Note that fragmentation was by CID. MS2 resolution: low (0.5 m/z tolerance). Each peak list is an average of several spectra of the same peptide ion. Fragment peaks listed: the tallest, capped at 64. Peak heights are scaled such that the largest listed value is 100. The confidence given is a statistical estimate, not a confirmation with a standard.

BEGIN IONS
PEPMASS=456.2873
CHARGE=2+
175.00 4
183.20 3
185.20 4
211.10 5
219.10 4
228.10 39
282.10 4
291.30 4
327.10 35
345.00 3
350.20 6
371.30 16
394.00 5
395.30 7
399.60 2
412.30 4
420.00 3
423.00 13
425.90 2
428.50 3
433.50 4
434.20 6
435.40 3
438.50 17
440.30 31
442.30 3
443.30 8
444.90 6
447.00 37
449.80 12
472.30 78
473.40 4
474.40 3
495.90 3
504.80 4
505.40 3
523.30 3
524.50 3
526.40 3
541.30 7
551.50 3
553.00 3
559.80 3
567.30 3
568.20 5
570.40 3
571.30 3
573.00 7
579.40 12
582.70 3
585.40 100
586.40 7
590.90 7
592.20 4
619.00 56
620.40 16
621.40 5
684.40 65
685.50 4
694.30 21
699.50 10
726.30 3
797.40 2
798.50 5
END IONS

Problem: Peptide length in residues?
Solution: Residues: 8.

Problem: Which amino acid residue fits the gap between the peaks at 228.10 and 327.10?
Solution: Peak-to-peak difference 99.00; matches valine (V), residue mass 99.07.

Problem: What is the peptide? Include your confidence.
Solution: LNVITPVR
P(correct): 0.99
Runners-up: none in contention

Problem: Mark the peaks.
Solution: b2-NH3 = 211.10 | b2 = 228.10 | b3 = 327.10 | y3 = 371.30 | a4 = 412.30 | b4 = 440.30 | parent-H2O++ = 447.00 | y4 = 472.30 | y4 M+1 = 473.40 | b5-H2O = 523.30 | b5 = 541.30 | y5 = 585.40 | y5 M+1 = 586.40 | b6-H2O = 620.40 | y6 = 684.40 | y6 M+1 = 685.50 | y7 = 798.50